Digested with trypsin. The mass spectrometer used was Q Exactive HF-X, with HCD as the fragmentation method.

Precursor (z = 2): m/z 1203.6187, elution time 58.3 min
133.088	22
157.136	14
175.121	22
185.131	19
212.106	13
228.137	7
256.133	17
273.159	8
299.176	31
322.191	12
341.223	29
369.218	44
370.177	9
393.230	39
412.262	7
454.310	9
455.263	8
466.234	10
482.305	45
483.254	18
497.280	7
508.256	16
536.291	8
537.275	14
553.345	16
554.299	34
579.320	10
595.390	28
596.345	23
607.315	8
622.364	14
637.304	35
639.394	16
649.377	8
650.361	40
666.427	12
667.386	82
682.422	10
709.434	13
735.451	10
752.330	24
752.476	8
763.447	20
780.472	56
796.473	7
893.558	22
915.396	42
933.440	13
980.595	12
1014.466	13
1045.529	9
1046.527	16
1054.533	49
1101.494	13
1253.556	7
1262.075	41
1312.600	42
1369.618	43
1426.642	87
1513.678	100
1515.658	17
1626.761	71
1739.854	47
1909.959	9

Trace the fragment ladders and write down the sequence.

Precursor m/z 1203.6187 at 2+ works out to 2405.223 Da neutral mass.

y series, read from the C-terminus, starting from water plus a proton (19.018):
y1 175.121: +156.103 = R
y2 322.191: +147.070 = F
y3 393.230: +71.039 = A
y4 508.256: +115.026 = D
y5 637.304: +129.048 = E
y6 752.330: +115.026 = D
y7 915.396: +163.066 = Y
y8 1014.466: +99.070 = V
y9 1101.494: +87.028 = S
y11 1312.600: +211.106 = tentatively N + P, order unknown
y12 1369.618: +57.018 = G
y13 1426.642: +57.024 = G
y14 1513.678: +87.036 = S
y15 1626.761: +113.083 = L/I
y16 1739.854: +113.093 = L/I
y18 1909.959: +170.105 = tentatively A + V, or G + L/I, order unknown
Taking the last y ion from MH+ leaves 496.27 = an open gap

The b ions, taken from the N-terminus, build up from a proton (1.007):
b2 185.131: +184.124 = tentatively A + L/I, order unknown
b3 299.176: +114.045 = N
b5 497.280: +198.104 = tentatively P + T, order unknown
b6 554.299: +57.019 = G
b7 667.386: +113.087 = L/I
b8 780.472: +113.086 = L/I
b9 893.558: +113.086 = L/I
b10 980.595: +87.037 = S

What the steps support is (184.124 Da)N(198.104 Da)GLLLSGG(211.106 Da)SVYDEDAFR; they leave the rest open. L = Leu or Ile.

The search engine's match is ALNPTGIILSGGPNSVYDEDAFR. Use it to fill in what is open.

AL accounts for the 184.124 gap (calc. 184.121).
PT accounts for the 198.104 gap (calc. 198.100).
PN accounts for the 211.106 gap (calc. 211.096).
The whole peptide comes to 2405.186 Da, against 2405.223 measured.

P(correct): 0.99
Fragment annotation: {"a2+": 157.136, "y1+": 175.121, "b2+": 185.131, "internal NP": 212.106, "internal LN": 228.137, "internal PTG": 256.133, "b3+": 299.176, "y2+": 322.191, "internal PTGI": 369.218, "internal NPTG": 370.177, "y3+": 393.230, "internal PTGII": 482.305, "b5+": 497.280, "y4+": 508.256, "b6-H2O+": 536.291, "b6-NH3+": 537.275, "b6+": 554.299, "internal PTGIIL": 595.390, "y5+": 637.304, "a7+": 639.394, "b7-H2O+": 649.377, "b7-NH3+": 650.361, "b7+": 667.386, "y6+": 752.330, "a8+": 752.476, "b8-NH3+": 763.447, "b8+": 780.472, "b9+": 893.558, "y7+": 915.396, "b10+": 980.595, "y8+": 1014.466, "y20-H2O++": 1045.529, "y20++": 1054.533, "y9+": 1101.494, "y11+": 1312.600, "y12+": 1369.618, "y13+": 1426.642, "y14+": 1513.678, "y15+": 1626.761, "y16+": 1739.854, "y18+": 1909.959}